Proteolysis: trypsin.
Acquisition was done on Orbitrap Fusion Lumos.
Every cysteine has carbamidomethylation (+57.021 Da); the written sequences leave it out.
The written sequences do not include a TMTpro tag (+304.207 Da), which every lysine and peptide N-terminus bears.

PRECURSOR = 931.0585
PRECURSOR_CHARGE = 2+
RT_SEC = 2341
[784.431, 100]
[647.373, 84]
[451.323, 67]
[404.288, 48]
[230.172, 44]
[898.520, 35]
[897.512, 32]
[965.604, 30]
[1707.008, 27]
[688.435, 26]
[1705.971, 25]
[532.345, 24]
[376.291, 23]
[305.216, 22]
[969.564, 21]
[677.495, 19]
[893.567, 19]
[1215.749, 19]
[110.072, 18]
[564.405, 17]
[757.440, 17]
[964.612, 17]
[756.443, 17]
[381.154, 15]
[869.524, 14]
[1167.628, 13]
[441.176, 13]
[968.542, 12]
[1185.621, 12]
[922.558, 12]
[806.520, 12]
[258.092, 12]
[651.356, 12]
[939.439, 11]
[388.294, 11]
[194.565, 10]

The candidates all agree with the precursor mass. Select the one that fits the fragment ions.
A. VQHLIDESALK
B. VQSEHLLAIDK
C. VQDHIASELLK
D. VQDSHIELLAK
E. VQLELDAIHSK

C, namely VQDHIASELLK.

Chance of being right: 99%
Peak assignments: 110.07 immonium H; 305.22 whole tag; 376.29 a1; 381.15 QDH internal; 404.29 b1; 451.32 y1; 532.35 b2; 564.41 y2; 647.37 b3; 677.50 y3; 784.43 b4; 806.52 y4; 869.52 a5; 893.57 y5; 897.51 b5; 898.52 b5 isotope; 922.56 precursor-NH3++; 964.61 y6; 968.54 b6